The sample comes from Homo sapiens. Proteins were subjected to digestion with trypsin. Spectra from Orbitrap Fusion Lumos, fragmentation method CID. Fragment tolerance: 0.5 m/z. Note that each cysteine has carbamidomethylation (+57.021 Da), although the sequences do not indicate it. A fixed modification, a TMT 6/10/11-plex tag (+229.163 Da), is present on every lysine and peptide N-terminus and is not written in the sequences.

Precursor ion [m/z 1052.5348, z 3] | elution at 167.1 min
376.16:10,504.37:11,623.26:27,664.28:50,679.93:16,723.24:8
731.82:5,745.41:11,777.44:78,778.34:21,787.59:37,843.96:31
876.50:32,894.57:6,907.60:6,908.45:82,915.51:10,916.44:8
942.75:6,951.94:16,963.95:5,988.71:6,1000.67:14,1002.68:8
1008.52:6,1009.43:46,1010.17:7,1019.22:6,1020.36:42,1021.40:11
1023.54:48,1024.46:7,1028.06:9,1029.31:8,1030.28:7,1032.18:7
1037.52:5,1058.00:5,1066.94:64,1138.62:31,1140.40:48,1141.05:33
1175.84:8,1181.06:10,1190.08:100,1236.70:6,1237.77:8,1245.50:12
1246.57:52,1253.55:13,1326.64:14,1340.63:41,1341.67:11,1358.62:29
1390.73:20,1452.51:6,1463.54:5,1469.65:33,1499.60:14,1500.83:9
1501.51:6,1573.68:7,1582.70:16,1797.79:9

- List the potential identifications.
    RTEEGISNEISQLESDDFVICQK: 99%

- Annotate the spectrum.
  376.16 y(1), 504.37 y(2), 664.28 y(3), 777.44 y(4), 876.50 y(5), 1023.54 y(6), 1138.62 y(7), 1253.55 y(8), 1340.63 y(9), 1469.65 y(10), 1582.70 y(11), 1797.79 y(13), 1020.36 y(15)^2+, 745.41 b(4), 915.51 b(6), 1002.68 b(7), 1245.50 b(9), 623.26 b(9)^2+, 1358.62 b(10), 679.93 b(10)^2+, 723.24 b(11)^2+, 1573.68 b(12), 787.59 b(12)^2+, 843.96 b(13)^2+, 908.45 b(14)^2+, 951.94 b(15)^2+, 1009.43 b(16)^2+, 1066.94 b(17)^2+, 1140.40 b(18)^2+, 1190.08 b(19)^2+, 1246.57 b(20)^2+, 1390.73 b(22)^2+, 1236.70 y(8)-NH3, 1000.67 b(16)-H2O^2+, 1058.00 b(17)-H2O^2+, 1181.06 b(19)-H2O^2+, 1237.77 b(20)-H2O^2+, 778.34 y(4) iso1, 1024.46 y(6) iso1

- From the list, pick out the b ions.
  b4, b6, b7, b9, b10, b11, b12, b13, b14, b15, b16, b17, b18, b19, b20 and b22.

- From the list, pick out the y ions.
  y1, y2, y3, y4, y5, y6, y7, y8, y9, y10, y11, y13 and y15.